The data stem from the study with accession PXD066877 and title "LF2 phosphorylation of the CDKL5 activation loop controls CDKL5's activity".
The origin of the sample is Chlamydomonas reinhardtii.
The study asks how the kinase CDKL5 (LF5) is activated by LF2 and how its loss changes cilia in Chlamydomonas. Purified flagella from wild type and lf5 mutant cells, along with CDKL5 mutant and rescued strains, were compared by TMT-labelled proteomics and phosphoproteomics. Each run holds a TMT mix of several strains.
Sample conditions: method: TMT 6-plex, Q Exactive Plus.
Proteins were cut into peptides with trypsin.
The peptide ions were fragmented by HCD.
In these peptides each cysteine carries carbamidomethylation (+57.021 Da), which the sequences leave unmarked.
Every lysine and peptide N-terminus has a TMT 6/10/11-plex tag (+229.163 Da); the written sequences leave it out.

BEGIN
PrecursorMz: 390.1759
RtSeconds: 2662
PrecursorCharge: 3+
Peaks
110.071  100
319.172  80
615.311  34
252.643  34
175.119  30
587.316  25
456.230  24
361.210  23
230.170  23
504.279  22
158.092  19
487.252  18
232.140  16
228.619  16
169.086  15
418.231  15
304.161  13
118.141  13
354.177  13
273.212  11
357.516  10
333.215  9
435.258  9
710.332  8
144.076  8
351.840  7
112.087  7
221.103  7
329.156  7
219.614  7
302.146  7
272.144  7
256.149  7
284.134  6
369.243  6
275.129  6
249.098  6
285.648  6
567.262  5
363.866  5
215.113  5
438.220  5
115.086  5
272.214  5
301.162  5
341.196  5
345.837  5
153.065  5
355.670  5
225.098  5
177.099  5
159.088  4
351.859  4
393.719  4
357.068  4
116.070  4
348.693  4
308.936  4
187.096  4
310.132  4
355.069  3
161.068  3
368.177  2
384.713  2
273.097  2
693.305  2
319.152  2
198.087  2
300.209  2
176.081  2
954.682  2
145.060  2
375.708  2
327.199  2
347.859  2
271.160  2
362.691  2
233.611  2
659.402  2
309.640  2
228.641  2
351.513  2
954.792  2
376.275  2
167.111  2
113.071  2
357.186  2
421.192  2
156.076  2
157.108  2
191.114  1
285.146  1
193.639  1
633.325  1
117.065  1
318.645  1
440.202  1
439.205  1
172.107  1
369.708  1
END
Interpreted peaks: 110.07 -> imm(H) | 112.09 -> imm(R-NH3) | 117.07 -> int. SG-CO | 145.06 -> int. SG | 157.11 -> y1-H2O | 158.09 -> y1-NH3 | 175.12 -> y1 | 215.11 -> y2-NH3 | 219.61 -> y4-H2O^2 | 225.10 -> int. HS | 228.62 -> y4^2 | 230.17 -> intact tag | 232.14 -> y2 | 284.13 -> y5-NH3^2 | 301.16 -> y3-H2O | 302.15 -> y3-NH3 | 319.17 -> y3 | 333.22 -> a1 | 355.67 -> y7-H3PO4^2 | 357.52 -> prec-H3PO4^3 | 361.21 -> b1 | 418.23 -> b2 | 438.22 -> y4-H2O | 439.21 -> y4-NH3 | 456.23 -> y4 | 487.25 -> b3-H3PO4 | 567.26 -> y5-NH3 | 615.31 -> b4-H3PO4 | 710.33 -> y7-H3PO4
Peptide: MGS(ph)QHSGR [99%]
Mods: phosphorylation on S3
Molecular formula: C40[13C]4H75N15[15N]O17PS
Calculated monoisotopic mass: 1167.5059 Da
Mass error: -0.0 ppm
Share of listed intensity explained: 58%
Backbone bonds with an ion: 6 of 7
From protein: Flagellar associated protein (CHLRE_12g536600v5, A0A2K3D574)
Organism: Chlamydomonas reinhardtii
Precursor neutral mass: 1167.506 Da